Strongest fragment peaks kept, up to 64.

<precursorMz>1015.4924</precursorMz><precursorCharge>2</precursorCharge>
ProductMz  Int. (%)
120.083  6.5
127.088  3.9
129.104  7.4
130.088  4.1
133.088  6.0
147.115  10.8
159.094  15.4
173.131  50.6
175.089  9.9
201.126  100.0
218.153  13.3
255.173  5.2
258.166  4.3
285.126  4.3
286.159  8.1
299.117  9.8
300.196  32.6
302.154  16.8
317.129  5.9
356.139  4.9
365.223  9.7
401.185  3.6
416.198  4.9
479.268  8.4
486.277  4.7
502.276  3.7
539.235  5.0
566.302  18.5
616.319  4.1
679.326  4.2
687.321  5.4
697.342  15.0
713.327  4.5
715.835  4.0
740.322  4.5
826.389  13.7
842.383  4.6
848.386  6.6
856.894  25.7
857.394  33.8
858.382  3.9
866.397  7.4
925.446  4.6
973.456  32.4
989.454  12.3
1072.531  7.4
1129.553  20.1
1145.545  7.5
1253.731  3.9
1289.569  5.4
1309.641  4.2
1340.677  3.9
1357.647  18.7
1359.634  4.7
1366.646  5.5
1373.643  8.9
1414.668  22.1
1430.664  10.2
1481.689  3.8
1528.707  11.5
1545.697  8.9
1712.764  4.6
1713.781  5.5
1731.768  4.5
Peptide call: TVVWNGPM[Oxidation]GVFEMSNFAK
Reliability: 75%
Lower-ranked matches: TVVW[Oxidation]NGPMGVFEMSNFAK (confidence 25%)
Localization is not certain.
Protein match: Phosphoglycerate kinase (pgk, A0A5F0N648)
Taxon: Carnobacterium divergens
Peak labels for the first candidate: {"120.083": "imm F", "129.104": "y1-18", "130.088": "y1-17", "147.115": "y1", "159.094": "imm W", "173.131": "a2", "201.126": "b2", "218.153": "y2", "258.166": "internal VW-28", "286.159": "internal VW", "300.196": "b3", "365.223": "y3", "479.268": "y4", "486.277": "b4", "566.302": "y5", "679.326": "y6-18", "687.321": "y12^2", "697.342": "y6", "715.835": "y13^2", "826.389": "y7", "856.894": "y15-18^2", "857.394": "y15-18^2 isotope", "973.456": "y8", "1072.531": "y9", "1129.553": "y10", "1309.641": "y12-64", "1373.643": "y12", "1430.664": "y13"}

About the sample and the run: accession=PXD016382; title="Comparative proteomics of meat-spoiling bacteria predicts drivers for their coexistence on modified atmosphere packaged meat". Sample details: material: bacterial cells; medium: meat simulation medium; time: exponential growth phase. The peptides come from proteins digested with trypsin. The mass spectrometer used was Q Exactive HF-X, with HCD as the fragmentation method.